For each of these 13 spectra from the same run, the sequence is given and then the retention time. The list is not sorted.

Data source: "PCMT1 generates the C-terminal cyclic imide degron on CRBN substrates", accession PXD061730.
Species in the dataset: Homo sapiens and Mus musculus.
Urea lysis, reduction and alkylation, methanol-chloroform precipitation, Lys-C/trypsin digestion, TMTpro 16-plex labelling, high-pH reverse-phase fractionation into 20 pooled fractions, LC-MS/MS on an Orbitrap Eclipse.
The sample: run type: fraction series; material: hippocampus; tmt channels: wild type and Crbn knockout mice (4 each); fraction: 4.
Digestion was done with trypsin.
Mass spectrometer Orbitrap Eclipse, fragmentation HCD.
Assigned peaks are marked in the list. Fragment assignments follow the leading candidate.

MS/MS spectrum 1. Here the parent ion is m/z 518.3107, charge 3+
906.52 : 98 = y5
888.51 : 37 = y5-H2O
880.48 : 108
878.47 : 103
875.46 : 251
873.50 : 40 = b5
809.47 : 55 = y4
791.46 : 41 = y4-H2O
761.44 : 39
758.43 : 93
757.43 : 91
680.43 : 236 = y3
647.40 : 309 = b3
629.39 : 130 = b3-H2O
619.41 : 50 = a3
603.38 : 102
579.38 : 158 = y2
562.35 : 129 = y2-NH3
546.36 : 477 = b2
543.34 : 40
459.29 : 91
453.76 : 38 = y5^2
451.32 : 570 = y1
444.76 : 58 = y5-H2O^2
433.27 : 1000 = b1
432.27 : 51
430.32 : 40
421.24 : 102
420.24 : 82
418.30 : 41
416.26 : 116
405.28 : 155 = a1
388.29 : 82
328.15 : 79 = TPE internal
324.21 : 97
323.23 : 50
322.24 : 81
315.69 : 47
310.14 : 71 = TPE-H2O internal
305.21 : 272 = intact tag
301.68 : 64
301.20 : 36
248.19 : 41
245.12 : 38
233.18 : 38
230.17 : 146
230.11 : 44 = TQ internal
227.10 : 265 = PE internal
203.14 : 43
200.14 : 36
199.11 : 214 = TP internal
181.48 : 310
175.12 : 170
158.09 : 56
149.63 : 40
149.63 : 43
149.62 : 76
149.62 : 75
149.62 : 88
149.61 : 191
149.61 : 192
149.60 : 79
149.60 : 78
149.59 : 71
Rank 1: [TMTpro]-QITPETQK[TMTpro], probability 99%
Elution time: 75.5 minutes

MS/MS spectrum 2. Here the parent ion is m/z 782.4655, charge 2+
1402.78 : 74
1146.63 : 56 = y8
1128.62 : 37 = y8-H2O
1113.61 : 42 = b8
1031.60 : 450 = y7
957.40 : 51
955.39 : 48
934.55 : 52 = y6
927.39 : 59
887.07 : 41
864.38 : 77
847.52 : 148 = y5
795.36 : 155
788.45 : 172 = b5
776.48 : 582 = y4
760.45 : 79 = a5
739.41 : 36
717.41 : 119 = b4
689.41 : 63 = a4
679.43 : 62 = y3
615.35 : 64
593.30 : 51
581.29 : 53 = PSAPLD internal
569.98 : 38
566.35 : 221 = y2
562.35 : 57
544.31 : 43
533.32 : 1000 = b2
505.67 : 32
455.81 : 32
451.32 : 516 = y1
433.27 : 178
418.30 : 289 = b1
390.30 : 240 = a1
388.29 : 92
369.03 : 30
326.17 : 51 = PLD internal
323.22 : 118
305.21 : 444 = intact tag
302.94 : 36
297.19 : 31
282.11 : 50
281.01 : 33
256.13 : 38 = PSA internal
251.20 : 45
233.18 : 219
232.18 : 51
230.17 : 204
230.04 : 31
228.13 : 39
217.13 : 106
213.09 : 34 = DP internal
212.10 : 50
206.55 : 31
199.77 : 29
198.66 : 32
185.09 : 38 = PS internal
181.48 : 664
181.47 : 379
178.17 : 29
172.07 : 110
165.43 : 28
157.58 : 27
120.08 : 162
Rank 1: [TMTpro]-IDPSAPLDK[TMTpro], probability 99%
Elution time: 101.2 minutes

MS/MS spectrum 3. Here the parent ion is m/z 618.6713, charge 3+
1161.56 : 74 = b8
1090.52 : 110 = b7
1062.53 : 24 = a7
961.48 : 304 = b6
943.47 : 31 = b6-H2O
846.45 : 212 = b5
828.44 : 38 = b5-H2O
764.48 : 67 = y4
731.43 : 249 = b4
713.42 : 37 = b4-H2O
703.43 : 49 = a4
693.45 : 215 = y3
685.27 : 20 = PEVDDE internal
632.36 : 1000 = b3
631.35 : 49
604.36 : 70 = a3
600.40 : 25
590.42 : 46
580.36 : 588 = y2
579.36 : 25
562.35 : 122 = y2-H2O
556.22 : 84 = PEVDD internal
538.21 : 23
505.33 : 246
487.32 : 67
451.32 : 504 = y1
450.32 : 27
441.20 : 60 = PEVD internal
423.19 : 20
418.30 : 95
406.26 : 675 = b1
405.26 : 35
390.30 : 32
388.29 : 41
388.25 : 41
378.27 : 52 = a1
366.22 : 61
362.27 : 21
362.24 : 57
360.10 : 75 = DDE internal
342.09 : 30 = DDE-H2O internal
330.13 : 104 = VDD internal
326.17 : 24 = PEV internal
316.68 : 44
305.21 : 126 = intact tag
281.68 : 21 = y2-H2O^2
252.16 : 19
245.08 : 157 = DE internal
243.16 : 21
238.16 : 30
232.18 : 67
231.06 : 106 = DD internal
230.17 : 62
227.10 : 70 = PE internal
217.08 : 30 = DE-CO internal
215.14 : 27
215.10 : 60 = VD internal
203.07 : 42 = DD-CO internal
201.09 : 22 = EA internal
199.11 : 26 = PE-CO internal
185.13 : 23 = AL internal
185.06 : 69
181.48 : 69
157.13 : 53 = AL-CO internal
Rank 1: [TMTpro]-TPEVDDEALEK[TMTpro], probability 99%
Elution time: 95.1 minutes

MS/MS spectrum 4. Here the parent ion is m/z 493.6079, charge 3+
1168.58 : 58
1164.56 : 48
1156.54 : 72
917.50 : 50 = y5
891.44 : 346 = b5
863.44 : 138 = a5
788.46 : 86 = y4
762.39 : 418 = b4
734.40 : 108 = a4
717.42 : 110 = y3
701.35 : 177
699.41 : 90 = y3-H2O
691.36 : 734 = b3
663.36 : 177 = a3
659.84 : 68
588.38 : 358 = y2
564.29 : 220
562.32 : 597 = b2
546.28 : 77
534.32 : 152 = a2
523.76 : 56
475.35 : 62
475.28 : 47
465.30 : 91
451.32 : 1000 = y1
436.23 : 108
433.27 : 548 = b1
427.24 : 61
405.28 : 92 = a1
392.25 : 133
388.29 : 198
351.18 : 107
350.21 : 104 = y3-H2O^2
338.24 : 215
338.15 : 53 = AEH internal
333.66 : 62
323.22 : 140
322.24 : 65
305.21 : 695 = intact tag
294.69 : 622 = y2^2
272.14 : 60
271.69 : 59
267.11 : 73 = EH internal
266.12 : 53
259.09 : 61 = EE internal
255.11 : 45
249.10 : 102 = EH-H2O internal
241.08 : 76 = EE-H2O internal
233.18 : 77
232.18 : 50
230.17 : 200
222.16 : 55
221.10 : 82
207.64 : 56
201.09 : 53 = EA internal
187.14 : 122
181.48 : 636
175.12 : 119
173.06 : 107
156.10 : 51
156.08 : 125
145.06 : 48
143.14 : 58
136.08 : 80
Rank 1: [TMTpro]-QEEAEHK[TMTpro], probability 99%
Elution time: 53.6 minutes

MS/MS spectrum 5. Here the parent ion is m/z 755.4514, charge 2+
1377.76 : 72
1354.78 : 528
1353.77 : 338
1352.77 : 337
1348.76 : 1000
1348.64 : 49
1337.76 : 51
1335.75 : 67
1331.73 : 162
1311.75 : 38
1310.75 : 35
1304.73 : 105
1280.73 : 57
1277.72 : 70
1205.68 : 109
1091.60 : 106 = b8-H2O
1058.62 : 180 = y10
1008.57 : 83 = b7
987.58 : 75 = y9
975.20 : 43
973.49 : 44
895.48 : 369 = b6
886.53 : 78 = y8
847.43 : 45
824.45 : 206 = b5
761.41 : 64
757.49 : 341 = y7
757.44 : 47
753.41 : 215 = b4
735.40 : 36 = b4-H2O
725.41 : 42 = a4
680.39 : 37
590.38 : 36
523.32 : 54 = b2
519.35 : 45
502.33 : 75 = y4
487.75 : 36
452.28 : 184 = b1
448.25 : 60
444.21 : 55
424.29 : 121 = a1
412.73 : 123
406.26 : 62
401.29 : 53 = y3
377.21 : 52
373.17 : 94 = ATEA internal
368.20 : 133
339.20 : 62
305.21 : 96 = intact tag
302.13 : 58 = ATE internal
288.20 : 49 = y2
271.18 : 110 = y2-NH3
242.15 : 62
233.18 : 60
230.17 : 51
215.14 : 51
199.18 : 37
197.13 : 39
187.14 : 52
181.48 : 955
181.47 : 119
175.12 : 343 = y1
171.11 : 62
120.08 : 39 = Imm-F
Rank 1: [TMTpro]-FATEAAITILR, probability 99%
Elution time: 138.1 minutes

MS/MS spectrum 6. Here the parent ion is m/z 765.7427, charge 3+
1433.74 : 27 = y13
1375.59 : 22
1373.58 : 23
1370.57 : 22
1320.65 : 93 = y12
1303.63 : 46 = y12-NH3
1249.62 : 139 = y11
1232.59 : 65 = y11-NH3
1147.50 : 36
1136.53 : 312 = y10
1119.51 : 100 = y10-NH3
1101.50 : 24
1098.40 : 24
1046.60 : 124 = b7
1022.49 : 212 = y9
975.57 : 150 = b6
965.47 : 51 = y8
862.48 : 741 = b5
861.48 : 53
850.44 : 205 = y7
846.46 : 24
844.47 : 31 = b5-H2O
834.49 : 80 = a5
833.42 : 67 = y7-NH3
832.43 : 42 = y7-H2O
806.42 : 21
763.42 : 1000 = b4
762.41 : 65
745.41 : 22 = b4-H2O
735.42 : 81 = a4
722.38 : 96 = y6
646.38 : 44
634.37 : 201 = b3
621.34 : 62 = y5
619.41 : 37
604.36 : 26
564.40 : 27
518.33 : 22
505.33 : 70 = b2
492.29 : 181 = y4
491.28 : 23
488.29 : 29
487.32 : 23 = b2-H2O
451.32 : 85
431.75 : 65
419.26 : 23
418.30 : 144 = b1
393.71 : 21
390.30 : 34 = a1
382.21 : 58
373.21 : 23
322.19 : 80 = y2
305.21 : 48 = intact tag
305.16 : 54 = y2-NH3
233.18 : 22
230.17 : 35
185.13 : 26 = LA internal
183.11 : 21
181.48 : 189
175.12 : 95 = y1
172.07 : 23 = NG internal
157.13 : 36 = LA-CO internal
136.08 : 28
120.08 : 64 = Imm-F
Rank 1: [TMTpro]-LSEEVLALNGDQTEGIFR, probability 99%
Elution time: 139.3 minutes

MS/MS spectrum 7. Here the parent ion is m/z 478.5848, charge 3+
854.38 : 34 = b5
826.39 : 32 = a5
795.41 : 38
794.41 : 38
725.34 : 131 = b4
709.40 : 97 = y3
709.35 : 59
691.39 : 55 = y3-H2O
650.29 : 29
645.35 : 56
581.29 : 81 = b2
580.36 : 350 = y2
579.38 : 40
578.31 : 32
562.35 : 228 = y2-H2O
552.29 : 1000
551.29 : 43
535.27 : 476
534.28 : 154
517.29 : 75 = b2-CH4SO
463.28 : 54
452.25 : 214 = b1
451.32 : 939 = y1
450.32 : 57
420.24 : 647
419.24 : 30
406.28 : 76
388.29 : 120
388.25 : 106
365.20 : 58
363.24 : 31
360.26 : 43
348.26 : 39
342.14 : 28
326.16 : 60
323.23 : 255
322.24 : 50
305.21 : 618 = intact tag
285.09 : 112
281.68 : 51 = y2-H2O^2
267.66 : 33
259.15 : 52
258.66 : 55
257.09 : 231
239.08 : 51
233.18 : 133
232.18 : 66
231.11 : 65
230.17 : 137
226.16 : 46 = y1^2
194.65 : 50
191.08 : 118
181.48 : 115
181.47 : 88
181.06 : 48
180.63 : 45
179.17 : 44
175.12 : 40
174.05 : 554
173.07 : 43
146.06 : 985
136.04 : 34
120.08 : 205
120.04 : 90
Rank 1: [TMTpro]-M[Oxidation]EGSEEK[TMTpro], probability 98%
Elution time: 76.4 minutes

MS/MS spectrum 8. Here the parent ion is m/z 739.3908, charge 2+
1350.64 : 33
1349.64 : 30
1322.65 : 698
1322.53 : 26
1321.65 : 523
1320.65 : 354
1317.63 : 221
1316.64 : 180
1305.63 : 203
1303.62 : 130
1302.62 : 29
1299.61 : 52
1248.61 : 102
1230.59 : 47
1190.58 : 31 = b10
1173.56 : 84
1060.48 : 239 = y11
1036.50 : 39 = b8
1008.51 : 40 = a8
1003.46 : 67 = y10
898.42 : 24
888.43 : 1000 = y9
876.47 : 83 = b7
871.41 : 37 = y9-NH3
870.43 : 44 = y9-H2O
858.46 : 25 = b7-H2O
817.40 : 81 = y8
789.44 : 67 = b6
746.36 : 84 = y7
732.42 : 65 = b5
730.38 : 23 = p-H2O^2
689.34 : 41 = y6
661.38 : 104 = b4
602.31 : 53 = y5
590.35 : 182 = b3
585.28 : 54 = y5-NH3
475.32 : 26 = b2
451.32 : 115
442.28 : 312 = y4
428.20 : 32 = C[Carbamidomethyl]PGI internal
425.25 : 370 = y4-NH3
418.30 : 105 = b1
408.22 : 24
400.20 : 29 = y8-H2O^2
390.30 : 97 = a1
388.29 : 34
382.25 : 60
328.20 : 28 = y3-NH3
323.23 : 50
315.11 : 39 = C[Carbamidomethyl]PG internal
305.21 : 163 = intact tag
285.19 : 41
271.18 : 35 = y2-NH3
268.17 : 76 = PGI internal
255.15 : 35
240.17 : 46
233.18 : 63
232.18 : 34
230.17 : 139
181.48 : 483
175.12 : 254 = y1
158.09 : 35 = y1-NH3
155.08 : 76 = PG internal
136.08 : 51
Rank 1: [TMTpro]-LGDAAGSC[Carbamidomethyl]PGIR, probability 99%
Elution time: 78.5 minutes

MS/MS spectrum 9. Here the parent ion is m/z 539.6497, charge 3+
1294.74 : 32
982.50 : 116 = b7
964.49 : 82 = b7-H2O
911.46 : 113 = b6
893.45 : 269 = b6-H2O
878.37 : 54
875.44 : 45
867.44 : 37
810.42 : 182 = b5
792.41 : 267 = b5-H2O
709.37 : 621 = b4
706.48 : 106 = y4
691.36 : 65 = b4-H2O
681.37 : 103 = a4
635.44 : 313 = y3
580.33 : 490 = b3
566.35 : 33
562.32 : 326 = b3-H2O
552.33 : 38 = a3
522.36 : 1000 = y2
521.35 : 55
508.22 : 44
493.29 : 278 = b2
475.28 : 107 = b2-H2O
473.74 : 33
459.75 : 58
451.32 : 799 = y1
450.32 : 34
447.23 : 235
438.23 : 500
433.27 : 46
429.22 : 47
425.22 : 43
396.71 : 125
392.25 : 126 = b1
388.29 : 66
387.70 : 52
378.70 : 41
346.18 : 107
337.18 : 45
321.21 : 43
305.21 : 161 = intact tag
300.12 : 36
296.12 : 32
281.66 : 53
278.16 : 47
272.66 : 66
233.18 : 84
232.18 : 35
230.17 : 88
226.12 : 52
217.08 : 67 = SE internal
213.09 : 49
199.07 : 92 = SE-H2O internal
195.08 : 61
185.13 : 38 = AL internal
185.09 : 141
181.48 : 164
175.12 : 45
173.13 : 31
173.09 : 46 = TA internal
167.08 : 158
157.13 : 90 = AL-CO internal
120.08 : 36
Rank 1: [TMTpro]-STSETTALAK[TMTpro], probability 99%
Elution time: 78.2 minutes

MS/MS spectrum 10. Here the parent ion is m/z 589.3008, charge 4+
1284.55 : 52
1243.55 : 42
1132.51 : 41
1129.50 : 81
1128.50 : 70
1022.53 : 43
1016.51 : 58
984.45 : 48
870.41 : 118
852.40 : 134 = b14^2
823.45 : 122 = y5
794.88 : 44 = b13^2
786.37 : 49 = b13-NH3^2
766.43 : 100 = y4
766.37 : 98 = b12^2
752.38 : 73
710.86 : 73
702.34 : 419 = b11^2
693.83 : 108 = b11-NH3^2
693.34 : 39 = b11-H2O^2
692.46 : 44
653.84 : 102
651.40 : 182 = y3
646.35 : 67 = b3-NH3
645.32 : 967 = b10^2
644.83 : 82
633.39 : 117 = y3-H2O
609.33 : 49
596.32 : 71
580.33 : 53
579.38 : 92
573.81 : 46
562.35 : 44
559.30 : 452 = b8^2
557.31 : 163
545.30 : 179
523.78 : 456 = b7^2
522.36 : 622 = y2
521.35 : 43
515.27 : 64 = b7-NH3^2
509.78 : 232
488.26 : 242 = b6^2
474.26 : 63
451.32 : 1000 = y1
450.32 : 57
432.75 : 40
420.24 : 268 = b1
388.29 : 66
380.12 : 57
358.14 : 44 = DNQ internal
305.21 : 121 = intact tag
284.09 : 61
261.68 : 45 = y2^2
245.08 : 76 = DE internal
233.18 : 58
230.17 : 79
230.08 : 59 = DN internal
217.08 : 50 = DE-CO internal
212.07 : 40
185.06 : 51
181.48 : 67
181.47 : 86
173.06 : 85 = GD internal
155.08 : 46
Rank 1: [TMTpro]-DSRPSQAAGDNQGDEAK[TMTpro], probability 99%
Elution time: 57.8 minutes

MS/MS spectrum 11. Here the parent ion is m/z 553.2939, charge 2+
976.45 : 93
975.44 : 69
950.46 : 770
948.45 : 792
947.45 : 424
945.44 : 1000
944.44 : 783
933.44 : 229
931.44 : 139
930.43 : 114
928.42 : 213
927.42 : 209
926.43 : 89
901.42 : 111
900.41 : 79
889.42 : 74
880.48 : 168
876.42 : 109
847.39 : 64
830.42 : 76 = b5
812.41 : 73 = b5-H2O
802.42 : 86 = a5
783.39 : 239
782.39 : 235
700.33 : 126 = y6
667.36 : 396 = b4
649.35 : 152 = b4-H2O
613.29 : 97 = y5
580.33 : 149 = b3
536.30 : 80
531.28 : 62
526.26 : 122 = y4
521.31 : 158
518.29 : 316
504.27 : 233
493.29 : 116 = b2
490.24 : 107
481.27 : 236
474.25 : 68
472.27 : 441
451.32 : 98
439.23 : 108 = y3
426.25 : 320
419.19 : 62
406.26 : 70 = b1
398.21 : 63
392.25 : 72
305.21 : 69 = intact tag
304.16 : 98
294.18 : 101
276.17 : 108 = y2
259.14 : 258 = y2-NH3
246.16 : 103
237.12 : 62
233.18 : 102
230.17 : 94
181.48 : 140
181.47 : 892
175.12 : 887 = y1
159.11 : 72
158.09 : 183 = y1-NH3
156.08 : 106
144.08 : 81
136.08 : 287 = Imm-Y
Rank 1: [TMTpro]-TSSSYTR, probability 99%
Elution time: 40.5 minutes

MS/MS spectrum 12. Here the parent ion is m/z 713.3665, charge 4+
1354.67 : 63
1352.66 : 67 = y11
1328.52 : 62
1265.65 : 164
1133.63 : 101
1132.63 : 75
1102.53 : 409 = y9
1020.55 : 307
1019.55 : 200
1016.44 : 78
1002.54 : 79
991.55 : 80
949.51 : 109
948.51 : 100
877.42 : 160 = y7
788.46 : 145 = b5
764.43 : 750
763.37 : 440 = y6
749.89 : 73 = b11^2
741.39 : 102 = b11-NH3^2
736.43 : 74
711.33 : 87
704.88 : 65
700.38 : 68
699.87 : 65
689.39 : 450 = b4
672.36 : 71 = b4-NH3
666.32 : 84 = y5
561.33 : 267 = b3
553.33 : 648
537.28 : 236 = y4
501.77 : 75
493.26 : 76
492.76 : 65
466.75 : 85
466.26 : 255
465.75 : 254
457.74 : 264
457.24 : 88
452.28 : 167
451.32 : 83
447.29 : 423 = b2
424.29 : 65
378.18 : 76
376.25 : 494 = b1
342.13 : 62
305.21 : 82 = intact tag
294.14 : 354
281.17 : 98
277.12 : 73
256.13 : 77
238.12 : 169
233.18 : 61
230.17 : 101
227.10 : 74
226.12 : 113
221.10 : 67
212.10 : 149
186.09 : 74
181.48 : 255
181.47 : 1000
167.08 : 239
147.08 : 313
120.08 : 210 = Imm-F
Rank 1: [TMTpro]-AANQVEETLHTHLPQNPETNFR, probability 99%
Elution time: 129.0 minutes

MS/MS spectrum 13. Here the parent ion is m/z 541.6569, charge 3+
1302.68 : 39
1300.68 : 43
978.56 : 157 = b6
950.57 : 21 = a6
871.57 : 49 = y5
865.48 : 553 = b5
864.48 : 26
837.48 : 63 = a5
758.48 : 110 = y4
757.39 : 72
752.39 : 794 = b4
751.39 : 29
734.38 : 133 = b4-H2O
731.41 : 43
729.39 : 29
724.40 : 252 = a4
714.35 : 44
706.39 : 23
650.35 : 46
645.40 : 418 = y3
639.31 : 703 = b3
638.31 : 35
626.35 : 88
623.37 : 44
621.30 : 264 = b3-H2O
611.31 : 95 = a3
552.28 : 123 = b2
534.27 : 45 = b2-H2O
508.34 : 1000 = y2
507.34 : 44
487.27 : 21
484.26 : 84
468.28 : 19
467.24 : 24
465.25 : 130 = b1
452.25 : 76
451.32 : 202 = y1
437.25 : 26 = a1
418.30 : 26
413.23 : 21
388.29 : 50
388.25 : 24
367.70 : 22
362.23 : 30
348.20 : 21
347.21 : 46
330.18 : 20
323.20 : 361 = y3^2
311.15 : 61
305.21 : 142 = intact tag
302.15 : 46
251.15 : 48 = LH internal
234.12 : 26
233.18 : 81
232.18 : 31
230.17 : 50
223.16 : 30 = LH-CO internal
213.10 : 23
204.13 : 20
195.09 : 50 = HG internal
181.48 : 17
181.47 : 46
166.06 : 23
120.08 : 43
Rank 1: [TMTpro]-C[Carbamidomethyl]SSILLHGK[TMTpro], probability 99%
Elution time: 99.3 minutes